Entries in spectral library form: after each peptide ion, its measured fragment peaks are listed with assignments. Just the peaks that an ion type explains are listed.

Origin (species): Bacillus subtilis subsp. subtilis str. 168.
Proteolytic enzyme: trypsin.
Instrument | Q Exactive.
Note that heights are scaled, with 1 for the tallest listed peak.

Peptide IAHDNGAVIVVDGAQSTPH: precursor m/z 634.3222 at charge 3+
101.071 (0.08) = imm(Q)
110.072 (0.24) = imm(H)
156.077 (0.27) = y1
157.134 (1.00) = a2
185.129 (0.39) = b2
235.119 (0.25) = y2-H2O
244.092 (0.08) = internal DGA
253.130 (0.75) = y2
441.207 (0.08) = y4
679.317 (0.29) = b7
697.328 (0.09) = y7
778.384 (0.76) = b8
812.355 (0.16) = y8
891.470 (0.32) = b9
911.420 (0.14) = y9
990.533 (0.08) = b10
Certainty: 99%